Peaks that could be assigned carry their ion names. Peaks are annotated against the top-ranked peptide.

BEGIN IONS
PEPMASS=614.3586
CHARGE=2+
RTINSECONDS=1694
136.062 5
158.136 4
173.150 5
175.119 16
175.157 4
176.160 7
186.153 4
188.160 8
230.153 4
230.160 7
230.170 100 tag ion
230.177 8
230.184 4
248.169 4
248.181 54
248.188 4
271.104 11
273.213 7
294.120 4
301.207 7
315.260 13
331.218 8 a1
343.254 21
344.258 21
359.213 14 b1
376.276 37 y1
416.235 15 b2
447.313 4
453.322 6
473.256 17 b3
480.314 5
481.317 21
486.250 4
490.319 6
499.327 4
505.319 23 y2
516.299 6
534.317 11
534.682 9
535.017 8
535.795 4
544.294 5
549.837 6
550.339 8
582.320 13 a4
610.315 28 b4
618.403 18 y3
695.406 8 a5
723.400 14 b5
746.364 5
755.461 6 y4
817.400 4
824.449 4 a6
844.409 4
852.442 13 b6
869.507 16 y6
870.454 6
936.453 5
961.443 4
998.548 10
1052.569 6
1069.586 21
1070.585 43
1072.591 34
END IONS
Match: [TMT6plex]-EGGHIEK[TMT6plex]
Estimated confidence: 0.99
Alternatives: none close
Monoisotopic mass: 1226.7025 Da
Mass error: +0.1 ppm
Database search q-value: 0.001
From protein: Protein disulfide-isomerase (Pdi, P54399)
Position in protein: 264-270
Species: Drosophila melanogaster
Residues whose order the peaks leave open: none

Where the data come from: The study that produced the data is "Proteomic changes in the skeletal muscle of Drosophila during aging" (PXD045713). Organism: Drosophila melanogaster. Recorded for this sample: run type: fraction series; strain: w1118; material: thorax (skeletal muscle), male; mixed conditions: age 1 week and 8 weeks; fraction: 3. Proteins were cut into peptides with trypsin. The fragmentation method was HCD, and the measurements were made on Orbitrap Fusion.